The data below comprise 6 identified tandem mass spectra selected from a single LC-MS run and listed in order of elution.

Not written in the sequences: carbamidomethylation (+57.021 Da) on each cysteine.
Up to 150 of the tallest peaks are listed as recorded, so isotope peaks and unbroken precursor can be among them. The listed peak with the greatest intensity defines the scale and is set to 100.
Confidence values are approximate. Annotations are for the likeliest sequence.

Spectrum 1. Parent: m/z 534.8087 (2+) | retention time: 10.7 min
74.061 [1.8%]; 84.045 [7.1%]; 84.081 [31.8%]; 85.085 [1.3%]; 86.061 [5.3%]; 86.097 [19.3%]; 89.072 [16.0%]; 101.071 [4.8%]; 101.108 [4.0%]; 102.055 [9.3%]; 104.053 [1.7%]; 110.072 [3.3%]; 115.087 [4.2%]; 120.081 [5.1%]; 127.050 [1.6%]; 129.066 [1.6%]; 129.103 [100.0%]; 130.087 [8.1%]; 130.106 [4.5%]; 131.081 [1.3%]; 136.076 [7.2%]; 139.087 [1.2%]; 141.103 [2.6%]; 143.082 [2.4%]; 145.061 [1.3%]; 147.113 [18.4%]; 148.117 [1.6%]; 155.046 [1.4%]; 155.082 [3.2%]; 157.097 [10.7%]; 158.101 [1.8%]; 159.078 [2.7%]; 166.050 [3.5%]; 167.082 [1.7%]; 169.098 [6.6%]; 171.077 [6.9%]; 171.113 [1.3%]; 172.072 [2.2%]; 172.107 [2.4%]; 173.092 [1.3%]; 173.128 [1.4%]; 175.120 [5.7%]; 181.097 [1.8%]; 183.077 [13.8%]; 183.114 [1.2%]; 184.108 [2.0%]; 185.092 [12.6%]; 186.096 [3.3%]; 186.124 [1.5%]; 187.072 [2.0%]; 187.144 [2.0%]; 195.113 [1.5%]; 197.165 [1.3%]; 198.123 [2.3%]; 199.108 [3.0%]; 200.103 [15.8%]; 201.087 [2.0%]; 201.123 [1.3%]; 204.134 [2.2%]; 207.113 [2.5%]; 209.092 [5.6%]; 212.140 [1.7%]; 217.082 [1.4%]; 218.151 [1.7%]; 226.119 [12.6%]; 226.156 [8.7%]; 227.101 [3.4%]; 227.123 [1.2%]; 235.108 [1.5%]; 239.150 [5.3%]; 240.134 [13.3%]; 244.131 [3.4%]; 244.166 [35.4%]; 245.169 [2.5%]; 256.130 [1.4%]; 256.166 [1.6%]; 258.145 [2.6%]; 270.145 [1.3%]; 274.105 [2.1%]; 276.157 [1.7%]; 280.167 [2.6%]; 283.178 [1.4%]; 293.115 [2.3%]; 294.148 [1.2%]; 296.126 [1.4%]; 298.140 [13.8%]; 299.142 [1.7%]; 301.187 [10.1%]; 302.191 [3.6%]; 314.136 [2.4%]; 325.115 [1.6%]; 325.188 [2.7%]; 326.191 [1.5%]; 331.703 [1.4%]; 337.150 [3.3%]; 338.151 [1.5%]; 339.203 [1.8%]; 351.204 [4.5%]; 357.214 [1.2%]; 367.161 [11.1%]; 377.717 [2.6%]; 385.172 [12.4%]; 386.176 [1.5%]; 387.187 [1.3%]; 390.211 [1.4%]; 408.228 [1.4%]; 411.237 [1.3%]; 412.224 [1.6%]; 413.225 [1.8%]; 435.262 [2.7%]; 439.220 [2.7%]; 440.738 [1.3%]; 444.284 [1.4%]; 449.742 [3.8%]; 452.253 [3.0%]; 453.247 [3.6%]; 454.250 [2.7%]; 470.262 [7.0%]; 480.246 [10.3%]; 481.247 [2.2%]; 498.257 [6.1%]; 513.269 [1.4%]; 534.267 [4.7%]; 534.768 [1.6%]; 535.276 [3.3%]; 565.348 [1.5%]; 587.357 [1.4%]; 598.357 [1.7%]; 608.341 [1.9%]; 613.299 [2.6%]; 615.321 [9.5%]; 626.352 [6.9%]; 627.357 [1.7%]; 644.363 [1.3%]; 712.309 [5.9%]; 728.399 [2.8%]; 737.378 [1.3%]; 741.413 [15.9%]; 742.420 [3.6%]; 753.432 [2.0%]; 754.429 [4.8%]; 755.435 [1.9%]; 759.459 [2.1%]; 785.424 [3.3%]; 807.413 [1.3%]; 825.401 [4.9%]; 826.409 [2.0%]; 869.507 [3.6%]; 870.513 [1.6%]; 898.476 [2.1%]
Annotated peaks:
m/z 147.11: y1
m/z 244.17: y2
m/z 444.28: y4
m/z 644.36: y6
m/z 741.41: y7
m/z 869.51: y8
m/z 435.26: y8(2+)
m/z 200.10: b2
m/z 413.23: b8(2+)
m/z 129.10: y1-18
m/z 130.09: y1-17
m/z 226.16: y2-18
m/z 626.35: y6-18
m/z 183.08: b2-17
m/z 408.23: b4-17
m/z 240.13: b5-17(2+)
m/z 172.11: a2
m/z 298.14: PAE internal
m/z 385.17: PAES internal
m/z 498.26: PAESI internal
m/z 84.05: immonium E-18
m/z 84.08: immonium K-17
m/z 86.10: immonium L/I
m/z 101.07: immonium Q
m/z 101.11: immonium K
m/z 102.06: immonium E
m/z 85.09: immonium K-17 M+1
m/z 130.11: y1-18 M+1
m/z 148.12: y1 M+1
m/z 245.17: y2 M+1
m/z 299.14: PAE internal M+1
m/z 386.18: PAES internal M+1
m/z 627.36: y6-18 M+1
m/z 742.42: y7 M+1
m/z 870.51: y8 M+1
ID: AQKPAESIPK [0.90]
Molecular formula: C47H81N13O15
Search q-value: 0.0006
Species: Felis catus

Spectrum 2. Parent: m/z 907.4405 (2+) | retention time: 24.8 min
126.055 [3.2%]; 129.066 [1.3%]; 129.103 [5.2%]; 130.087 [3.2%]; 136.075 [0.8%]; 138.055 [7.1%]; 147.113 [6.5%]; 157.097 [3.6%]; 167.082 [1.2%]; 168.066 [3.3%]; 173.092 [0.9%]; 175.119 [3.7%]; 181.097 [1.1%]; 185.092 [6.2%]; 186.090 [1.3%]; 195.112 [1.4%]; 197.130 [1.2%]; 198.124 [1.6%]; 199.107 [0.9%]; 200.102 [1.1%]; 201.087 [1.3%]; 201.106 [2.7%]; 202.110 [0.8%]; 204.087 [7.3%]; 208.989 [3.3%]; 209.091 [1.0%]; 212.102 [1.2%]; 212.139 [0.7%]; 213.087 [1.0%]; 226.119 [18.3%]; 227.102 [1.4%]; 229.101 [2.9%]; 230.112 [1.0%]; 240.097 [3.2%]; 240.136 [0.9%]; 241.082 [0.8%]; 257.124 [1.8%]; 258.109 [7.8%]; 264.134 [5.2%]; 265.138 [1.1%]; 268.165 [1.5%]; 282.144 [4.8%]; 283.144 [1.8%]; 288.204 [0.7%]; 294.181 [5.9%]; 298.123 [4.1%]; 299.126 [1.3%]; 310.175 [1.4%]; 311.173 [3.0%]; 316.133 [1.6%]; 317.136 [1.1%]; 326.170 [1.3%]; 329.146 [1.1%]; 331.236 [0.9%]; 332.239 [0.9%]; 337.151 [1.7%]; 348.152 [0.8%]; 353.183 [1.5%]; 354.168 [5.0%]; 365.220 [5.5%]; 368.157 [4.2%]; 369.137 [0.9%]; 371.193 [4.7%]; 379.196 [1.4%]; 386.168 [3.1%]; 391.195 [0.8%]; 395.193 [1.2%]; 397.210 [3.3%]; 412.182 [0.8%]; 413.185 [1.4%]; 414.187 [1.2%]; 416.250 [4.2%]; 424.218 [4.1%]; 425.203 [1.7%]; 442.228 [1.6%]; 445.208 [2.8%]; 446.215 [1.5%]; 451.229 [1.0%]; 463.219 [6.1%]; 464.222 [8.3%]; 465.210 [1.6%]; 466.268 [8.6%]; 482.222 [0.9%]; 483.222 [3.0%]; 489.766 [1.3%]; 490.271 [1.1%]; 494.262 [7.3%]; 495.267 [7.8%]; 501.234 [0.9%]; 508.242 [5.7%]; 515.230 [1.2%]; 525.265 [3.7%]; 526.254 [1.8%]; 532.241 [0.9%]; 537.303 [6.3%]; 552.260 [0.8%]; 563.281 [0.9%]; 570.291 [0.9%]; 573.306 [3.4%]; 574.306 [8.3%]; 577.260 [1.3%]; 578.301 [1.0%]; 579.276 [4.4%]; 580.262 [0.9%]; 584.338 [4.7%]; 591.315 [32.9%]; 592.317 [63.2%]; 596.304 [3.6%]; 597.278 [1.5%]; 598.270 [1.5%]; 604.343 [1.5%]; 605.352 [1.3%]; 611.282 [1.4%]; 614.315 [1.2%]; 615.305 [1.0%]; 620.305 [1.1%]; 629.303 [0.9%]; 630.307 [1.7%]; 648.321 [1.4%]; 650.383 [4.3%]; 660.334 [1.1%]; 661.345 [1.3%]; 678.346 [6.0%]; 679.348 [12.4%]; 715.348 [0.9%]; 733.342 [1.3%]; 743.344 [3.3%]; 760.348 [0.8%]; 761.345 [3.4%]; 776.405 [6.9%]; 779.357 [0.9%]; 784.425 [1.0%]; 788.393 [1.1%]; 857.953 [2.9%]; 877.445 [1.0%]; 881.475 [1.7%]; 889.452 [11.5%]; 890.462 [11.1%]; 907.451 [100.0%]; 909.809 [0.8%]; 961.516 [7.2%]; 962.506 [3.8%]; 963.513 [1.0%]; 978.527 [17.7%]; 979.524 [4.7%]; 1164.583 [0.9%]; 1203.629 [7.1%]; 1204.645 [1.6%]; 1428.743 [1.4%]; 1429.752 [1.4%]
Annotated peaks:
m/z 147.11: y1
m/z 416.25: y4
m/z 584.34: y6
m/z 784.43: y8
m/z 881.48: y9
m/z 978.53: y10
m/z 489.77: y10(2+)
m/z 1203.63: y12
m/z 1428.74: y14
m/z 186.09: b2
m/z 257.12: b3
m/z 386.17: b4
m/z 483.22: b5
m/z 611.28: b6
m/z 129.10: y1-18
m/z 130.09: y1-17
m/z 961.52: y10-17
m/z 240.10: b3-17
m/z 368.16: b4-18
m/z 369.14: b4-17
m/z 465.21: b5-18
m/z 490.27: y10(2+) M+1
m/z 979.52: y10 M+1
m/z 1429.75: y14 M+1
ID: QGAEPQPQPPEAPAPTAK [0.90]
Molecular formula: C79H124N22O27
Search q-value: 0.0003
Species: Felis catus

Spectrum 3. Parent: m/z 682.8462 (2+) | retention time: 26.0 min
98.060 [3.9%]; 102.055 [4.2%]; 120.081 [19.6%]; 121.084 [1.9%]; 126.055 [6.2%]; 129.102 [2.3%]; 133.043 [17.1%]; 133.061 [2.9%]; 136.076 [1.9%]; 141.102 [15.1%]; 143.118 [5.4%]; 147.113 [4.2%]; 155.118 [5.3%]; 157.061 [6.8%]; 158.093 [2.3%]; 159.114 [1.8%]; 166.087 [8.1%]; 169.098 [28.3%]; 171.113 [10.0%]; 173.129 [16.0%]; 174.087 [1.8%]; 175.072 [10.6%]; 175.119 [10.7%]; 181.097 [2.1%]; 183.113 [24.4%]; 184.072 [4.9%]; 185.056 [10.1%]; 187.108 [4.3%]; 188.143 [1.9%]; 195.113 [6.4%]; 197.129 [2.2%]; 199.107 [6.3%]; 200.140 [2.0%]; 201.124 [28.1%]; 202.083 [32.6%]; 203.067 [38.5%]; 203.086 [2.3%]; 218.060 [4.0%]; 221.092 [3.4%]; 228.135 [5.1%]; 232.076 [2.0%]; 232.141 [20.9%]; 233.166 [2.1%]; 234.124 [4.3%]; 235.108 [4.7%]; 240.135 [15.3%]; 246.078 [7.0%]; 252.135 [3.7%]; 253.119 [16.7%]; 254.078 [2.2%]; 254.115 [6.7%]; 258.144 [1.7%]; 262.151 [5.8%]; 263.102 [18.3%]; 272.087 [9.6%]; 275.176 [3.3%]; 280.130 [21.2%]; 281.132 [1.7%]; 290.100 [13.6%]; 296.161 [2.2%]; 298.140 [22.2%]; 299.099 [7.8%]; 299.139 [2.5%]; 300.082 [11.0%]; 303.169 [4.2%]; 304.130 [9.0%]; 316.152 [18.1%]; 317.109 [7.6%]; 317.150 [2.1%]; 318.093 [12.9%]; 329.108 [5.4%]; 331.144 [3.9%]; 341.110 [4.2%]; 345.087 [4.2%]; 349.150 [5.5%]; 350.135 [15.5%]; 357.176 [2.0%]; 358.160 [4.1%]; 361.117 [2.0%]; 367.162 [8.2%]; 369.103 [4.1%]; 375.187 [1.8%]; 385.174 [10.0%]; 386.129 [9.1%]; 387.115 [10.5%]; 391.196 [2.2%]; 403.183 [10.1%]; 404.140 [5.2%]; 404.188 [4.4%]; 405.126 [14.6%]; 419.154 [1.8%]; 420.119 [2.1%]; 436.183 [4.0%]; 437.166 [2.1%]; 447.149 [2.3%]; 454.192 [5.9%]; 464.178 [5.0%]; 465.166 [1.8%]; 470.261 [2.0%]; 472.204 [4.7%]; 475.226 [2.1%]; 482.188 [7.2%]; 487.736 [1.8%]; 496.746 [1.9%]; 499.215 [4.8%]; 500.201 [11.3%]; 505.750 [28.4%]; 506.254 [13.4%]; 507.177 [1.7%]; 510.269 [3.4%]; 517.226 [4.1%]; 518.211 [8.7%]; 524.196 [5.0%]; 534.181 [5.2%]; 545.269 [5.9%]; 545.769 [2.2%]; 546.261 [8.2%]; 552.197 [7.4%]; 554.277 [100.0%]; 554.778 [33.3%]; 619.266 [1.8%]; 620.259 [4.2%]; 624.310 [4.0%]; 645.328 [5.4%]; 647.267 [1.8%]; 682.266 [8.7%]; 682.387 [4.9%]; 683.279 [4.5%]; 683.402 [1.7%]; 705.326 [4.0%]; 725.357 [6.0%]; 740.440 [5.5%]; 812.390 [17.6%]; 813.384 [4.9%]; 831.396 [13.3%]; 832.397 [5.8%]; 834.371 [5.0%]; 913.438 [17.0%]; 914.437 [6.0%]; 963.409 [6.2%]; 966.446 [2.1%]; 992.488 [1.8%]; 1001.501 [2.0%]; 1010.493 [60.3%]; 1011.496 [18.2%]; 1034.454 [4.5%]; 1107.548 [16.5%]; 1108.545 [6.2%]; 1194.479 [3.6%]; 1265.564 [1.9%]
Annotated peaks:
m/z 175.12: y1
m/z 262.15: y2
m/z 510.27: y4
m/z 624.31: y5
m/z 725.36: y6
m/z 812.39: y7
m/z 913.44: y8
m/z 1010.49: y9
m/z 505.75: y9(2+)
m/z 1107.55: y10
m/z 554.28: y10(2+)
m/z 187.11: b2
m/z 258.14: b3
m/z 158.09: y1-17
m/z 992.49: y9-18
m/z 496.75: y9-18(2+)
m/z 545.27: y10-18(2+)
m/z 169.10: b2-18
m/z 240.14: b3-18
m/z 159.11: a2
m/z 296.16: PPT internal
m/z 120.08: immonium F
m/z 121.08: immonium F M+1
m/z 506.25: y9(2+) M+1
m/z 545.77: y10-18(2+) M+1
m/z 554.78: y10(2+) M+1
m/z 914.44: y8 M+1
m/z 1011.50: y9 M+1
m/z 1108.55: y10 M+1
ID: VSAPPTSTNTFSR [0.99]
Molecular formula: C58H93N17O21
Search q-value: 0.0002
Species: Felis catus

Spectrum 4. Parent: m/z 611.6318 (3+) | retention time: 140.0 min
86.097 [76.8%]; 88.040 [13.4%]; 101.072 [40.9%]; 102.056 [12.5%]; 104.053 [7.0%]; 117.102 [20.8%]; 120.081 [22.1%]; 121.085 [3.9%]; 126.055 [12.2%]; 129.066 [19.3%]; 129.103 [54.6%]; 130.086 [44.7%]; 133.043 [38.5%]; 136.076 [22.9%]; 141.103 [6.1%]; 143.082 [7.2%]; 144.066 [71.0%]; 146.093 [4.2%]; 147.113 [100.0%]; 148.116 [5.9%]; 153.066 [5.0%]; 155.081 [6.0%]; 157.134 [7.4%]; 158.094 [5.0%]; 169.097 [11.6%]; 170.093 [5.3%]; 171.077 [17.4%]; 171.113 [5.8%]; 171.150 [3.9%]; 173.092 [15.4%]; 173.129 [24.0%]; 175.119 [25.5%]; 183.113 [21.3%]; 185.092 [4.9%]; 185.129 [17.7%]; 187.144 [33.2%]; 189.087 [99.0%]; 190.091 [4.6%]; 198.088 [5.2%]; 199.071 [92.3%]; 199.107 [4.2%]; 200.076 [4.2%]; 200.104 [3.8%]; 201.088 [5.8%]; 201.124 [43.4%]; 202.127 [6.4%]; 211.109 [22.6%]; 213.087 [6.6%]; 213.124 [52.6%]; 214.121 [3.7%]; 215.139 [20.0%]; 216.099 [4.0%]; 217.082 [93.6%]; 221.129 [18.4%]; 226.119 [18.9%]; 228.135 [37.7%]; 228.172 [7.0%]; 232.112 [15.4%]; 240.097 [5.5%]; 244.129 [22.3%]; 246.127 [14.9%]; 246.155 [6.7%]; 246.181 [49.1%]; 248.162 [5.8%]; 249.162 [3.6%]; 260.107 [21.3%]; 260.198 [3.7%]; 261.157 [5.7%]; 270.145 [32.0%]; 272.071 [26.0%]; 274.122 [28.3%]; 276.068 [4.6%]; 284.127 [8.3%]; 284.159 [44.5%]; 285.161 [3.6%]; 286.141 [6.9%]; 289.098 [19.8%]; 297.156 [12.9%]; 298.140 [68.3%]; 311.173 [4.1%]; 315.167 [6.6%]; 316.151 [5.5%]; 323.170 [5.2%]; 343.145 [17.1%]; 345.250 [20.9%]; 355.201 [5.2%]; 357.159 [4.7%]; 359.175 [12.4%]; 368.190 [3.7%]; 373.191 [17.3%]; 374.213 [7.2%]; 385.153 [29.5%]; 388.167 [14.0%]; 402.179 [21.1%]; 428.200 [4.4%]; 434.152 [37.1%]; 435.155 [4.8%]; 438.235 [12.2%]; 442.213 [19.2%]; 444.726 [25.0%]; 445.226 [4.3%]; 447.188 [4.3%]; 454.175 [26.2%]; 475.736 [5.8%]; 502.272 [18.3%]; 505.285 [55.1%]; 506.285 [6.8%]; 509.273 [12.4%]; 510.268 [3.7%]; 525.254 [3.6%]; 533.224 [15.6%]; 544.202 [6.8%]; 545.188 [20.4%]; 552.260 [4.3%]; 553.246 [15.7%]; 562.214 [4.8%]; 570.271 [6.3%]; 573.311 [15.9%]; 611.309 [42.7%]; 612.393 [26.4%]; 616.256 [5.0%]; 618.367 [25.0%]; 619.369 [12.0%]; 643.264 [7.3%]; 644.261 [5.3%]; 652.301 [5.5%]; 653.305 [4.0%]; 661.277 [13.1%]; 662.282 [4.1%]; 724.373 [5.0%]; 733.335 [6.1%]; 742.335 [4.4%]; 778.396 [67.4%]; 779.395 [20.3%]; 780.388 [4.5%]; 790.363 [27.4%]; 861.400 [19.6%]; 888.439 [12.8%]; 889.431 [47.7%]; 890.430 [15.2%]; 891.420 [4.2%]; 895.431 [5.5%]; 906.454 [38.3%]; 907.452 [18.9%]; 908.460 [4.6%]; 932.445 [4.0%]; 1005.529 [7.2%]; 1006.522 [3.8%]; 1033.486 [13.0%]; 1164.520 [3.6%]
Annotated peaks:
m/z 175.12: y1
m/z 246.16: y2
m/z 374.21: y4
m/z 502.27: y6
m/z 573.31: y7
m/z 733.34: y8
m/z 790.36: y9
m/z 861.40: y10
m/z 932.45: y11
m/z 1033.49: y12
m/z 1164.52: y13
m/z 213.12: b2
m/z 284.16: b3
m/z 355.20: b4
m/z 158.09: y1-17
m/z 438.24: b5-18
m/z 509.27: b6-18
m/z 185.13: a2
m/z 104.05: immonium M
m/z 133.04: immonium C(cam)
m/z 285.16: b3 M+1
ID: (ac)-AVAATAAAMTAAGCAGAGAAR [0.90]
Molecular formula: C73H125N25O26S2
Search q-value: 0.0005
Species: Felis catus
Probable second peptide in the scan: DTVQCLCVVK, 2+, precursor 611.31. Ions: y1 147.11, b2 217.08, y2 246.18, b3 316.15, y3 345.25, y4 505.29, y5 618.37, y6 778.40, y7 906.45, y8 1005.53

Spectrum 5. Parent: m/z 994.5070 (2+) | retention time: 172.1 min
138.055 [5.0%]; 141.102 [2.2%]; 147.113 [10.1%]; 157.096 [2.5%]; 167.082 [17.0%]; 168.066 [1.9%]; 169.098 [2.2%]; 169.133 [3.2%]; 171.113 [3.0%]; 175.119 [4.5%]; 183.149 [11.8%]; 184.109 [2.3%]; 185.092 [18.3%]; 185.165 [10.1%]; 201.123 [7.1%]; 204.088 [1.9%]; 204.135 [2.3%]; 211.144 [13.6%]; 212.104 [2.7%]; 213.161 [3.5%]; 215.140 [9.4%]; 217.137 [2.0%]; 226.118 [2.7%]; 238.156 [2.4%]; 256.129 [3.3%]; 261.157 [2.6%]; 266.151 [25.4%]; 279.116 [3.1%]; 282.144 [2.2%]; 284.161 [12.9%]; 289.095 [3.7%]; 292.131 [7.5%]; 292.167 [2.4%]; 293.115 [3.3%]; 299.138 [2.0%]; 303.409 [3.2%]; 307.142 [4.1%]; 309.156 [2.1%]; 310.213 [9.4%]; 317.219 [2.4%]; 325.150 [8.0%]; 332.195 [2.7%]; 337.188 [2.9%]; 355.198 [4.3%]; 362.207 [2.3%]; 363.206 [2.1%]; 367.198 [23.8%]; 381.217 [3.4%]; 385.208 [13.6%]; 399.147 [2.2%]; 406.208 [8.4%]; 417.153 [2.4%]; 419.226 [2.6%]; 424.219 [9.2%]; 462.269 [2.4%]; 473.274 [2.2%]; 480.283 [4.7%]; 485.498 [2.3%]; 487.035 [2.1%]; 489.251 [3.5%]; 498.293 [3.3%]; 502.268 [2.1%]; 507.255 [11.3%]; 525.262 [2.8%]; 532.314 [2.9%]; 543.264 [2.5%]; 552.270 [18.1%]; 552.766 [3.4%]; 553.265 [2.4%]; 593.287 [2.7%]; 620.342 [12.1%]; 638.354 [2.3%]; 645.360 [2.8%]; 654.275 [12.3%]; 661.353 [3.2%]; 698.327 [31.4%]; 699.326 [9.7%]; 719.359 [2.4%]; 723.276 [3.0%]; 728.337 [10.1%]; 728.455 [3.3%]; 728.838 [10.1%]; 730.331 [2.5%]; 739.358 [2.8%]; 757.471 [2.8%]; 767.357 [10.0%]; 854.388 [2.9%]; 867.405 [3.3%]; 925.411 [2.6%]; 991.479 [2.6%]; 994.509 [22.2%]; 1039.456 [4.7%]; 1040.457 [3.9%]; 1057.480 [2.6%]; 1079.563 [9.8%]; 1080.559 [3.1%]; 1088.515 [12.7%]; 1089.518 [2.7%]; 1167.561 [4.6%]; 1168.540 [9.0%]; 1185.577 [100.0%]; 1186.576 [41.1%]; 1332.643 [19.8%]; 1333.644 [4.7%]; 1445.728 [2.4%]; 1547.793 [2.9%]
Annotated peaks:
m/z 147.11: y1
m/z 261.16: y2
m/z 332.20: y3
m/z 419.23: y4
m/z 532.31: y5
m/z 661.35: y6
m/z 991.48: y9
m/z 1088.52: y10
m/z 1185.58: y11
m/z 593.29: y11(2+)
m/z 1332.64: y12
m/z 1445.73: y13
m/z 256.13: b3
m/z 1167.56: y11-18
m/z 1168.54: y11-17
m/z 325.15: b4-18
m/z 424.22: b5-18
m/z 525.26: b6-18
m/z 638.35: b7-18
m/z 994.51: precursor(2+)
m/z 266.15: PSV-18 internal
m/z 282.14: PPS internal
m/z 284.16: PSV internal
m/z 299.14: PSN internal
m/z 355.20: APSV internal
m/z 362.21: TLF internal
m/z 385.21: PSVT internal
m/z 498.29: PSVTL internal
m/z 645.36: PSVTLF internal
m/z 654.28: PPSNEE internal
m/z 1089.52: y10 M+1
m/z 1186.58: y11 M+1
m/z 1333.64: y12 M+1
ID: SAPSVTLFPPSNEELSANK [0.98]
Molecular formula: C87H138N22O31
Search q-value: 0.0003

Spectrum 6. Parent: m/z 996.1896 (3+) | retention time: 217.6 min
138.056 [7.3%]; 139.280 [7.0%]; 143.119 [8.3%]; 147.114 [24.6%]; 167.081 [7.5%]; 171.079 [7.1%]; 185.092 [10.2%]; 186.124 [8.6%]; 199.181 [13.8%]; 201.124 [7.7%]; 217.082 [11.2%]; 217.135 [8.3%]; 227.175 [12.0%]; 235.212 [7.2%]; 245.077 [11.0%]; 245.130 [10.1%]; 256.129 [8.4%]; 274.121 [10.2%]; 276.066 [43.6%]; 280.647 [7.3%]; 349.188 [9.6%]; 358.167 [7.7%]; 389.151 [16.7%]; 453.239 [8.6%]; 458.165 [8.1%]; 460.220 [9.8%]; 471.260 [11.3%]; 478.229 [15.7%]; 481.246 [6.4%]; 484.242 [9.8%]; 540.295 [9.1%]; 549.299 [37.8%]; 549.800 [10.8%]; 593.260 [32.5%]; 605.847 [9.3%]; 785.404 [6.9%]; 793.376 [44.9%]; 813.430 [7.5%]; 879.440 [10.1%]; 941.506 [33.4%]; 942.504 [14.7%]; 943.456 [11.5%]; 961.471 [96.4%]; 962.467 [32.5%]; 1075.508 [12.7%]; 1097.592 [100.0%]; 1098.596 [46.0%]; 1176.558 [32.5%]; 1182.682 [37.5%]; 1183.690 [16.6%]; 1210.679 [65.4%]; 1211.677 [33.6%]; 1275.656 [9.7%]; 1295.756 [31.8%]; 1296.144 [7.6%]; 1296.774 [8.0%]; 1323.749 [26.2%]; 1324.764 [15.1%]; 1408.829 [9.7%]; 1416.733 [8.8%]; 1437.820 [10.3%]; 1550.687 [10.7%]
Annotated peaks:
m/z 147.11: y1
m/z 349.19: y3
m/z 478.23: y4
m/z 593.26: y5
m/z 793.38: y7
m/z 961.47: y9
m/z 481.25: y9(2+)
m/z 1075.51: y10
m/z 1176.56: y11
m/z 1550.69: y14
m/z 941.51: b9
m/z 471.26: b9(2+)
m/z 1097.59: b11
m/z 549.30: b11(2+)
m/z 1210.68: b12
m/z 605.85: b12(2+)
m/z 1323.75: b13
m/z 201.12: y2-17
m/z 460.22: y4-18
m/z 943.46: y9-18
m/z 540.30: b11-18(2+)
m/z 143.12: a2
m/z 1182.68: a12
m/z 199.18: II-28 internal
m/z 217.08: SE internal
m/z 227.18: II internal
m/z 245.08: DE internal
m/z 256.13: PAS internal
m/z 274.12: IC internal
m/z 276.07: CD internal
m/z 389.15: ICD internal
m/z 484.24: PASLD internal
m/z 549.80: b11(2+) M+1
m/z 942.50: b9 M+1
m/z 962.47: y9 M+1
m/z 1098.60: b11 M+1
m/z 1183.69: a12 M+1
m/z 1211.68: b12 M+1
m/z 1324.76: b13 M+1
ID: LGRPTLSSEVGIIICDVTNPASLDEMAK [0.90]
Molecular formula: C127H216N34O44S2
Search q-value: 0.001
Species: Felis catus

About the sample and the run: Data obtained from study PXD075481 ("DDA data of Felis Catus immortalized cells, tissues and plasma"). Sample species: Felis catus. Conditions of this sample: material: brain tissue; health: healthy. Proteins were proteolysed with trypsin. Recorded with HCD fragmentation (instrument: Q Exactive HF).